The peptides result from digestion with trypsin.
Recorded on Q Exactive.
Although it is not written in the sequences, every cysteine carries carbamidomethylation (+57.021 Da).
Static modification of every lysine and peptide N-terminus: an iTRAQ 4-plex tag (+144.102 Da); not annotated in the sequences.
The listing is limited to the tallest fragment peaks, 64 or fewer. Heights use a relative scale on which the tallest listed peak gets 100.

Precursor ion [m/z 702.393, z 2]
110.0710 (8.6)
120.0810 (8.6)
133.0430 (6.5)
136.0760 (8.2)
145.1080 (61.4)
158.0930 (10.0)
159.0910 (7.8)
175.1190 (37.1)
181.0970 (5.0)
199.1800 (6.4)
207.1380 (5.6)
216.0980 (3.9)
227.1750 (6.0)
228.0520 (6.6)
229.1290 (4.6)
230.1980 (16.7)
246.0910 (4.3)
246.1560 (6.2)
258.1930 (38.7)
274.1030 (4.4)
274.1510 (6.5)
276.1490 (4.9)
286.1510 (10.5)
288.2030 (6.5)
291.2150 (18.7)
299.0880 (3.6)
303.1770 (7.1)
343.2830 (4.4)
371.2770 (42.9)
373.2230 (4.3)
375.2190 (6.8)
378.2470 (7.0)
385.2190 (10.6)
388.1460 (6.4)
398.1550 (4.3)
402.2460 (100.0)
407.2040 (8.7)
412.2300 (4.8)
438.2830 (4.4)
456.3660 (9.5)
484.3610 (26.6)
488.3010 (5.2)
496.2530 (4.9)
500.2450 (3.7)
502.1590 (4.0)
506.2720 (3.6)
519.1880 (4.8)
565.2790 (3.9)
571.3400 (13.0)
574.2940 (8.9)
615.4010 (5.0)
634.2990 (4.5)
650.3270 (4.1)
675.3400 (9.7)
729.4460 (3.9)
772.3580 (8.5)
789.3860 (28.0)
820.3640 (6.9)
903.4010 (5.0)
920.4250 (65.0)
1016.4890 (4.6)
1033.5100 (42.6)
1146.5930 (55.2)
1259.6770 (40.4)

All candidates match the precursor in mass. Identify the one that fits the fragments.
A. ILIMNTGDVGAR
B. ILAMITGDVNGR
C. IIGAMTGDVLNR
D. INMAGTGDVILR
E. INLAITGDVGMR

Candidate A: ILIMNTGDVGAR.

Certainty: 99%
Peak annotations:
tag ion: 145.11
y1-NH3: 158.09
y1: 175.12
int(LI-CO): 199.18
int(NT): 216.10
int(LI): 227.18
y2-NH3: 229.13
a1: 230.20
int(MN): 246.09
y2: 246.16
b1: 258.19
int(TGD): 274.10
y3-NH3: 286.15
y3: 303.18
a2: 343.28
b2: 371.28
y4-NH3: 385.22
int(NTGD): 388.15
y4: 402.25
a3: 456.37
b3: 484.36
y5-NH3: 500.25
y6: 574.29
b4: 615.40
y7: 675.34
b5: 729.45
y8-NH3: 772.36
y8: 789.39
y9-NH3: 903.40
y9: 920.43
y10-NH3: 1016.49
y10: 1033.51
y11: 1146.59